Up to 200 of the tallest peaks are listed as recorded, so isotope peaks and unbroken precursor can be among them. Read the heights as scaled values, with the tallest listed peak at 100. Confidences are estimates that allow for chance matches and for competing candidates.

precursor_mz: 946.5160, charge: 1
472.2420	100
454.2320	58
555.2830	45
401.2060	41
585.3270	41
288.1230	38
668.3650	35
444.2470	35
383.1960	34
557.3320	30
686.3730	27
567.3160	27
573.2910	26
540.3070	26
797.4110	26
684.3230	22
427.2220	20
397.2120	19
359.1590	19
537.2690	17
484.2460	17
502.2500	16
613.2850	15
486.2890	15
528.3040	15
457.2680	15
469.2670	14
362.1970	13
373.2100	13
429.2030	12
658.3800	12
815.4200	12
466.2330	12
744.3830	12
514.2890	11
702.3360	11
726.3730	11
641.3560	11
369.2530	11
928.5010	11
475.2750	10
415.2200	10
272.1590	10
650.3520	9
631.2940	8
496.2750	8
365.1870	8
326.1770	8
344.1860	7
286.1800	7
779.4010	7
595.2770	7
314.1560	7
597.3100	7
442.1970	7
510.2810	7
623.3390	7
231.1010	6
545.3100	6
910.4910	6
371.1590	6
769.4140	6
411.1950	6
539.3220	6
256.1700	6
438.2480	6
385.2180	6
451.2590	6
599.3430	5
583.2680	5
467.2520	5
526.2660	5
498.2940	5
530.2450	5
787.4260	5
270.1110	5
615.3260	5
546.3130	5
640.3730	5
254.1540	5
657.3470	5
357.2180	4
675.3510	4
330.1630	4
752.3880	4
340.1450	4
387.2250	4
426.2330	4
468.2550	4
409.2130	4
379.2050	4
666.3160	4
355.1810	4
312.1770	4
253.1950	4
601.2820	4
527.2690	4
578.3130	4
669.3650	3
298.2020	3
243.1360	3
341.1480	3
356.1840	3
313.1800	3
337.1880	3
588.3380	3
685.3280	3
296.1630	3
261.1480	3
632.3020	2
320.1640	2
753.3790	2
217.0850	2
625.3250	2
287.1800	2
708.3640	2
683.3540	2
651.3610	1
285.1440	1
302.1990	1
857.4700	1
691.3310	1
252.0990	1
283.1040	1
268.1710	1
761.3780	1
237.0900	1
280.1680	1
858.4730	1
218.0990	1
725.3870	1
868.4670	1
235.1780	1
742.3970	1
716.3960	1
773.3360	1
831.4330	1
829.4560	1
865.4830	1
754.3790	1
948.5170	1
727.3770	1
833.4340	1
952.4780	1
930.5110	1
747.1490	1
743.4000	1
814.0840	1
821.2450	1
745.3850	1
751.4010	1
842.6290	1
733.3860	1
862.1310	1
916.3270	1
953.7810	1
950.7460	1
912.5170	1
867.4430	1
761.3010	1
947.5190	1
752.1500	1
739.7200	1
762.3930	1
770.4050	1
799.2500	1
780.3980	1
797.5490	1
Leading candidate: ALSEALTEL - very strong, 99%
Modified residues: none; Molecular formula: C41H71N9O16; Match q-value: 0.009; Neutral mass: 945.509 Da; Stretches of unproven order: A1-L2
Peak identities: y2-H2O (243.1360) | y2 (261.1480) | internal ALT-H2O (268.1710) | internal SEA-H2O (270.1110) | b3 (272.1590) | internal ALT (286.1800) | internal ALT isotope (287.1800) | internal SEA (288.1230) | internal LSE (330.1630) | y3-H2O (344.1860) | y3 (362.1970) | a4 (373.2100) | b4-H2O (383.1960) | b4 (401.2060) | internal EALT (415.2200) | a5 (444.2470) | b5-H2O (454.2320) | y4-H2O (457.2680) | b5 (472.2420) | y4 (475.2750) | y5-H2O (528.3040) | a6 (557.3320) | b6-H2O (567.3160) | b6 (585.3270) | y6-H2O (657.3470) | a7 (658.3800) | b7-H2O (668.3650) | b7-H2O isotope (669.3650) | y6 (675.3510) | b7 (686.3730) | y7-H2O (744.3830) | y7-H2O isotope (745.3850) | y7 (762.3930) | a8 (787.4260) | b8-H2O (797.4110) | b8 (815.4200) | y8-H2O (857.4700) | y8-H2O isotope (858.4730) | p-H2O (928.5010)

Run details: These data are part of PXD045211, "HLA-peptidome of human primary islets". Sample origin: Homo sapiens. The sample: material: pancreatic islets; clinical group: non-diabetic donor; treatment: none (untreated); extract: HLA class I-bound peptides (W6/32 immunoprecipitation). Protease: none. Instrument: timsTOF SCP.